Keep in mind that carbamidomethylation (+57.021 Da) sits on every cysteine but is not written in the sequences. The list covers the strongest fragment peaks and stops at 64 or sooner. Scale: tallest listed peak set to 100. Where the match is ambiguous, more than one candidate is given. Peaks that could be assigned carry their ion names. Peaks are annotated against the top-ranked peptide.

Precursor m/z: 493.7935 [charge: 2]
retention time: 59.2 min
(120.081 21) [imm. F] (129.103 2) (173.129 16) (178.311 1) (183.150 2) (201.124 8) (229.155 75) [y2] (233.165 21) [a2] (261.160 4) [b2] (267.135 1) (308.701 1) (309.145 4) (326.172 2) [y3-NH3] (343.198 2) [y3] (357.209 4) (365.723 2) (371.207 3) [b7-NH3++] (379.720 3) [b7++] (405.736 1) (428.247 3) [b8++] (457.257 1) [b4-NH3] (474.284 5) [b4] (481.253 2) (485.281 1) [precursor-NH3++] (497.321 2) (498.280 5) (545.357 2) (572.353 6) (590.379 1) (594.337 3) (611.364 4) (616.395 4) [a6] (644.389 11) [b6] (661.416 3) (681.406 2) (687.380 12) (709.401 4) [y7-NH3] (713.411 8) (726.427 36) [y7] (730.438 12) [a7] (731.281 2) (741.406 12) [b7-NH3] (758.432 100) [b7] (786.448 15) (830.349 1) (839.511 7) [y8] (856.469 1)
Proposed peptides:
1. FLGRVANPL (confidence 0.99)
Formula: C46H75N13O11
Error: +1.6 ppm
Share of listed intensity explained: 74%
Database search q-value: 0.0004
Neutral mass: 985.572 Da
Peptide ends: one end was not made by the enzyme
Order not fixed by the main ion series: G3-R4, V5-A6

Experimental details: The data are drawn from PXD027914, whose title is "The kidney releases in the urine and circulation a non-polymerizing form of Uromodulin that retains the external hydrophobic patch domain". The sample material stems from Homo sapiens. Experimental condition: method: Orbitrap Fusion Lumos, chymotrypsin digest, EThcD. The sample was digested using chymotrypsin. Frag. method: HCD.